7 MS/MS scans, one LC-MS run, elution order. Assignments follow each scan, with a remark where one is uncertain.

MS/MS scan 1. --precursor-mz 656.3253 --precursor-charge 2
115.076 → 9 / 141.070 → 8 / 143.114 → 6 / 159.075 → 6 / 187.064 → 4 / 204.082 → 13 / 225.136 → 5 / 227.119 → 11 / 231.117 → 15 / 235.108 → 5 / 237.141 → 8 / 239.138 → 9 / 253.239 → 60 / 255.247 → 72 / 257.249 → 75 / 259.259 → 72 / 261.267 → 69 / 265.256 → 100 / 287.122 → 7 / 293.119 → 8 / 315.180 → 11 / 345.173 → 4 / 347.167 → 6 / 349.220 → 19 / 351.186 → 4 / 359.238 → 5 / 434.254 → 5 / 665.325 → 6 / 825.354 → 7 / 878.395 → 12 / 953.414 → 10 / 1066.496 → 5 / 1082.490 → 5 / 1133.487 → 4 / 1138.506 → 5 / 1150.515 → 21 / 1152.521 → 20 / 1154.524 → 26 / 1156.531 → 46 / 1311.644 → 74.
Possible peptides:
1. (tmtpro)-EC(cam)AC(cam)AGLAR, 90%
Chemical formula: C46[13C]7H91N15[15N]2O17S2; Mass error: -2.7 ppm; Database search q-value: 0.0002; Protein: HEAT repeat-containing protein 3 (Heatr3, A0A8C2N3W2); Residues the ladder does not order: C2-A3, A5-G6, A8-R9
Fragment ions: {"y3": 359.238, "b1": 434.254, "b3": 665.325, "b4": 825.354, "y8": 878.395, "b6": 953.414, "b7": 1066.496, "precursor": 1311.644}

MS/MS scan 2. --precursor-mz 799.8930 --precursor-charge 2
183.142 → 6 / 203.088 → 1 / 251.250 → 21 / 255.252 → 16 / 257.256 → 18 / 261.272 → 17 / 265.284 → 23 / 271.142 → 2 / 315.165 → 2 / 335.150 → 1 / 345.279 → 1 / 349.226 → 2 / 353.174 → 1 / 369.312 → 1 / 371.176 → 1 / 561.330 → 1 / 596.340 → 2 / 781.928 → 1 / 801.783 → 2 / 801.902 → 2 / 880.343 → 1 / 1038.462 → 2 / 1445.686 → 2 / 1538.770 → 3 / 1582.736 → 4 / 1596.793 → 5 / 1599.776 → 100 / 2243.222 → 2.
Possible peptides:
1. (tmtpro)-AGQPIYEC(cam)NSR, 60%
2. other, 40%
Fragment ions: {"b3": 561.330, "y8": 1038.462}

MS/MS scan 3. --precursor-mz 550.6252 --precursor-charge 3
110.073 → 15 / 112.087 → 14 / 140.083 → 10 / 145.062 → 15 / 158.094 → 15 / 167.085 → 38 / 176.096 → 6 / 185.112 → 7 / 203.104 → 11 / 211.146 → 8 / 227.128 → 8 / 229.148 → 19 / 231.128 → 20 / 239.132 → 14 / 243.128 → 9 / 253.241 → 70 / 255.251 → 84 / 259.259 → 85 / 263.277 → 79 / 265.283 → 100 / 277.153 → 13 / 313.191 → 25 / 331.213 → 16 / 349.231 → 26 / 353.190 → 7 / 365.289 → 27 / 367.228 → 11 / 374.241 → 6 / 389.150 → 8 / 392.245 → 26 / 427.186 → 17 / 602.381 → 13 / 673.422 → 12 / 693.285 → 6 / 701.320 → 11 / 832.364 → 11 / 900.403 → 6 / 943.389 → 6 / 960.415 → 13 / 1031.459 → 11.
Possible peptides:
1. (tmtpro)-SPLAQMEEERR, 90%
Chemical formula: C62[13C]7H117N19[15N]2O23S; Mass error: +0.6 ppm; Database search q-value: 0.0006; Residues the ladder does not order: P2-L3, Q5-R11
Fragment ions: {"R-NH3 immonium": 112.087, "y1-NH3": 158.094, "b1": 392.245, "b3": 602.381, "b4": 673.422, "y5-NH3": 701.320, "y6-NH3": 832.364, "y7-NH3": 960.415, "y8-NH3": 1031.459}

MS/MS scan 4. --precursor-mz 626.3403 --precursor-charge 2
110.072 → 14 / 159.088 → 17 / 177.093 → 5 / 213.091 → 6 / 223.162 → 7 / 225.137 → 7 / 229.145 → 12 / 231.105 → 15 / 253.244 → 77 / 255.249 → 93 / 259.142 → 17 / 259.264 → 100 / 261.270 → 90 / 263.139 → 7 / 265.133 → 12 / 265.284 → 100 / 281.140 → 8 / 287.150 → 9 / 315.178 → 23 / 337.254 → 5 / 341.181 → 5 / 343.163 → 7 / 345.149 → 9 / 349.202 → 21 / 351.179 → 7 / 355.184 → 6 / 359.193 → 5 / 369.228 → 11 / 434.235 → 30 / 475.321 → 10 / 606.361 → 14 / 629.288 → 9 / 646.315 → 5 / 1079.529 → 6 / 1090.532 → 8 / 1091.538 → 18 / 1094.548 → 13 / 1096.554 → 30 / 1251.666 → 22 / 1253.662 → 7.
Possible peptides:
1. (tmtpro)-GLMPDGTTR, 90%
Chemical formula: C46[13C]7H91N13[15N]2O17S; Mass error: +3.7 ppm; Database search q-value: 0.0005; Residues the ladder does not order: G1-L2, P4-D5, G6-R9
Fragment ions: {"y2-NH3": 259.142, "y4": 434.235, "b2": 475.321, "b3": 606.361, "y6-NH3": 629.288, "y6": 646.315, "precursor": 1251.666}

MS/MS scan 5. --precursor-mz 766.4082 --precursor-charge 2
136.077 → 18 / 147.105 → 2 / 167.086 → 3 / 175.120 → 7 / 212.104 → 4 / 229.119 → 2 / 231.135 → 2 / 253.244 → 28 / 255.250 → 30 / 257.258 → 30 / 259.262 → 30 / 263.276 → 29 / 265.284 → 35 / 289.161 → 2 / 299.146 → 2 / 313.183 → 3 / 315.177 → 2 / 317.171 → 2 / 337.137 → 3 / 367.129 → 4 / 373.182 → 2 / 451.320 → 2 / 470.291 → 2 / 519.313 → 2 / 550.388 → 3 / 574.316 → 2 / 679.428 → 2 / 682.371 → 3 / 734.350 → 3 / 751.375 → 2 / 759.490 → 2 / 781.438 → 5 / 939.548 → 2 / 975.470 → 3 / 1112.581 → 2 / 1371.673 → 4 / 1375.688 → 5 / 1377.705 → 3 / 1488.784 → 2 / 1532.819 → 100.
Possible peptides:
1. (tmtpro)-DVYVPNTTYR, 90%
Chemical formula: C63[13C]7H107N15[15N]2O21; Mass error: +1.0 ppm; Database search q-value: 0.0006; Protein: Dedicator of cytokinesis 7 (Dock7, A0A8C2MF64); Residues the ladder does not order: P5-Y9
Fragment ions: {"Y immonium": 136.077, "y1": 175.120, "b2": 519.313, "b3": 682.371, "y6-NH3": 734.350, "y6": 751.375, "b4": 781.438, "y9": 1112.581}

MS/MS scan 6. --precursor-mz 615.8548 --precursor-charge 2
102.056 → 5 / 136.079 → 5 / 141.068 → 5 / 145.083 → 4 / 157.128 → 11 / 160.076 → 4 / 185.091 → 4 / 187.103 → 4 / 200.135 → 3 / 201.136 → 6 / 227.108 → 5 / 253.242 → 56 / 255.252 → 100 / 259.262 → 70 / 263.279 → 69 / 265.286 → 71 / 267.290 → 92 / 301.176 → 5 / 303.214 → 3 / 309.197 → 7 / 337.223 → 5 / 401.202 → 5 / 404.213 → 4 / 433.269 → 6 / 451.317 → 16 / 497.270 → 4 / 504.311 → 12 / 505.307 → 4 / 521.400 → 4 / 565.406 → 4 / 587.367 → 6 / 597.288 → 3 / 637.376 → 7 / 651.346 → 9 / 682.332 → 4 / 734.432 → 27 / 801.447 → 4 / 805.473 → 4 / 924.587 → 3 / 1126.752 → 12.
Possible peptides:
1. (ac)-AALQAPGEK(tmtpro), 90%
Chemical formula: C48[13C]7H92N12[15N]2O17; Mass error: +0.8 ppm; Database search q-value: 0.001; Protein: UbiA prenyltransferase domain-containing protein 1 (Ubiad1, G3IEF0); Residues the ladder does not order: A1-A2, L3-Q4
Fragment ions: {"E immonium": 102.056, "b2": 185.091, "y1": 451.317, "b5": 497.270, "y3": 637.376, "b7": 651.346, "y4": 734.432, "y5": 805.473}

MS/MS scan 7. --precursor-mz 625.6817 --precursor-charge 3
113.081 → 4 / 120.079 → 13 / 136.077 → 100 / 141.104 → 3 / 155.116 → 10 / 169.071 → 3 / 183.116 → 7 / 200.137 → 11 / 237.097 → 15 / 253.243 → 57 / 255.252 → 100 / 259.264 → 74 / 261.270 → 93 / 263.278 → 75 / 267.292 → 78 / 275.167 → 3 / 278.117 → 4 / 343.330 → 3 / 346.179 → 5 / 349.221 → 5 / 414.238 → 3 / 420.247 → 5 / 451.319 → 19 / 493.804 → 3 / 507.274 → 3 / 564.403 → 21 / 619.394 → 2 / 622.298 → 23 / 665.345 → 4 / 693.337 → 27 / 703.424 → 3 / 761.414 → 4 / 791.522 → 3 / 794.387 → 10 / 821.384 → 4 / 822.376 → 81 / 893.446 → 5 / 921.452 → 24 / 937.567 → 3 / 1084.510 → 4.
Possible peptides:
1. (tmtpro)-DSDAEVYNIIK(tmtpro), 99%
Chemical formula: C71[13C]14H137N15[15N]4O27; Mass error: -2.6 ppm; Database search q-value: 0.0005; Residues the ladder does not order: N8-I9
Fragment ions: {"Y immonium": 136.077, "b1": 420.247, "y1": 451.319, "b2": 507.274, "y2": 564.403, "b3": 622.298, "a4": 665.345, "b4": 693.337, "y4": 791.522, "a5": 794.387, "b5": 822.376, "a6": 893.446, "b6": 921.452, "y5-NH3": 937.567, "b7": 1084.510}

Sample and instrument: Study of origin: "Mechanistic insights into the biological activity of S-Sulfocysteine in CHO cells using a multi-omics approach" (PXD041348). The sample was prepared from Cricetulus griseus. Experimental condition: run type: fraction series; strain: CHO-K1 GS; material: cells; extract: tryptic peptides, high pH reversed-phase fraction; fraction: fraction 2. The proteins underwent trypsin digestion. Data acquired on timsTOF Pro.